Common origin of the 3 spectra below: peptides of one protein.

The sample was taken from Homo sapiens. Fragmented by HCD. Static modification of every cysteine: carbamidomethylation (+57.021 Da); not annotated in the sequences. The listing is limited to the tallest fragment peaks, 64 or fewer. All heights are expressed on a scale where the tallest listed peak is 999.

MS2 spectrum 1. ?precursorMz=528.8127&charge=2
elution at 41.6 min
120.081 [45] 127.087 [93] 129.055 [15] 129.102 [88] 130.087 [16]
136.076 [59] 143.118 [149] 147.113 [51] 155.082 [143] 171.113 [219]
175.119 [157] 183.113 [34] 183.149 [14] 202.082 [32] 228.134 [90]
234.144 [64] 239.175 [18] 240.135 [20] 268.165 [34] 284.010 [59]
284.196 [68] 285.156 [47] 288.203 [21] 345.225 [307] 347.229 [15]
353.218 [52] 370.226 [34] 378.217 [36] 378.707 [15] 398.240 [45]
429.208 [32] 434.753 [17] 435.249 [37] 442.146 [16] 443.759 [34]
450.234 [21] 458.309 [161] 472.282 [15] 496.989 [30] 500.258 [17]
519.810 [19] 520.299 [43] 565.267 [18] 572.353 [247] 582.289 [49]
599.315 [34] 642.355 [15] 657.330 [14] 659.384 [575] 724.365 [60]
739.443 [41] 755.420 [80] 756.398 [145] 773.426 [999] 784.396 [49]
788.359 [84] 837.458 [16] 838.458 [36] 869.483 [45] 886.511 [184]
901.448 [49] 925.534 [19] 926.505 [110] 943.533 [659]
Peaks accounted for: 143.118 (a2), 171.113 (b2), 175.119 (y1), 202.082 (int(NS)), 228.134 (int(LN)), 284.196 (b3), 285.156 (int(GLN)), 288.203 (y2), 345.225 (y3), 378.707 (y7-NH3++), 398.240 (b4), 429.208 (int(LNSN)), 434.753 (y8-H2O++), 435.249 (y8-NH3++), 443.759 (y8++), 458.309 (y4), 519.810 (p-H2O++), 520.299 (p-NH3++), 572.353 (y5), 582.289 (b6-NH3), 599.315 (b6), 642.355 (y6-NH3), 659.384 (y6), 755.420 (y7-H2O), 756.398 (y7-NH3), 773.426 (y7), 869.483 (y8-NH3), 886.511 (y8), 926.505 (y9-NH3), 943.533 (y9)
Likeliest peptide: LGLNSNIGIR
Posterior probability: 99%
Could also be: none found

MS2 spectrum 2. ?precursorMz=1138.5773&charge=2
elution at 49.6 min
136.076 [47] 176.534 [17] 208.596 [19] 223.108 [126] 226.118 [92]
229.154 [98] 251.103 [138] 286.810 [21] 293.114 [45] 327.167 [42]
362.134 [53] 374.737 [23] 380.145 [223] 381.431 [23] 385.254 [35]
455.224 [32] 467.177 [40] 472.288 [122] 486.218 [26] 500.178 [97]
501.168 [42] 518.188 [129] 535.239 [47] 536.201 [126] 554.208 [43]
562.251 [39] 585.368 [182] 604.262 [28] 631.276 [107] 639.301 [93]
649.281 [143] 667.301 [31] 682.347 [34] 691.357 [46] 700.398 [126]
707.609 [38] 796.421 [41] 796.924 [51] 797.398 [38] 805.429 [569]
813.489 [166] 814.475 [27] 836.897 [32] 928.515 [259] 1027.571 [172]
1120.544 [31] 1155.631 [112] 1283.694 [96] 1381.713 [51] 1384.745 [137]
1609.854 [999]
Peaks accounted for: 136.076 (immonium Y), 223.108 (a2), 226.118 (int(PQ)), 229.154 (y2), 251.103 (b2), 293.114 (int(YE)), 327.167 (int(PQT)), 362.134 (b3-H2O), 380.145 (b3), 385.254 (y3), 455.224 (int(PQTQ)), 467.177 (b4), 472.288 (y4), 536.201 (b5-H2O), 554.208 (b5), 585.368 (y5), 639.301 (a6), 649.281 (b6-H2O), 667.301 (b6), 682.347 (int(PQTQQV)), 700.398 (y6), 796.421 (y14-H2O++), 796.924 (y14-NH3++), 805.429 (y14++), 813.489 (y7), 928.515 (y8), 1027.571 (y9), 1155.631 (y10), 1283.694 (y11), 1384.745 (y12), 1609.854 (y14)
Likeliest peptide: SYESSLPQTQQVDLDLSRPL
Posterior probability: 99%
Could also be: none found

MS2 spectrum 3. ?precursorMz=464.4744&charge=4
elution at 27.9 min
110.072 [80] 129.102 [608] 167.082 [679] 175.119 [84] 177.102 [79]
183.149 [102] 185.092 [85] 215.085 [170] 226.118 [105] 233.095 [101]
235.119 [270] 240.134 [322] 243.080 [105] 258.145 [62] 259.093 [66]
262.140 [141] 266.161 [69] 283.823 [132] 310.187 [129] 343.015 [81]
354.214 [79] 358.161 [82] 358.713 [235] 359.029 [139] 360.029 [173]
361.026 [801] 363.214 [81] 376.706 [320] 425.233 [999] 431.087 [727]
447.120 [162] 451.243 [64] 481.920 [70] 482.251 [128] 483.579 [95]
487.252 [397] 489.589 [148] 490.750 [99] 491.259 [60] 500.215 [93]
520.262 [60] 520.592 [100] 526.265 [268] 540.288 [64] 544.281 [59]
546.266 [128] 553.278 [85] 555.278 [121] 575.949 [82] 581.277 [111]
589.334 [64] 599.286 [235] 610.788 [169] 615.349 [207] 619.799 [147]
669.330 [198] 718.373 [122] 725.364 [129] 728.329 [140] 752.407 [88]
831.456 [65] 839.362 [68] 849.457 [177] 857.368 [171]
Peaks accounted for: 110.072 (immonium H), 233.095 (a2), 243.080 (b2-H2O), 262.140 (y2), 283.823 (y7+++), 354.214 (int(KPQ)), 358.161 (int(VEE)), 363.214 (int(PHK)), 376.706 (y6++), 425.233 (y7++), 487.252 (y4), 490.750 (y8++), 500.215 (b4-H2O), 546.266 (y9-H2O++), 555.278 (y9++), 575.949 (y14+++), 599.286 (b5-H2O), 610.788 (y10-H2O++), 615.349 (y5), 619.799 (y10++), 669.330 (y11++), 728.329 (b6-H2O), 752.407 (y6), 831.456 (y7-H2O), 849.457 (y7), 857.368 (b7-H2O)
Likeliest peptide: EMEKVEEMPHKPQKD
Posterior probability: 99%
Could also be: none found

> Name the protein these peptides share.
Origin recognition complex subunit 6 (ORC6, Q9Y5N6).

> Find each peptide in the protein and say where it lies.
LGLNSNIGIR (90-99), SYESSLPQTQQVDLDLSRPL (120-139), EMEKVEEMPHKPQKD (211-225).

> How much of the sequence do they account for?
45 of 252 residues (18%).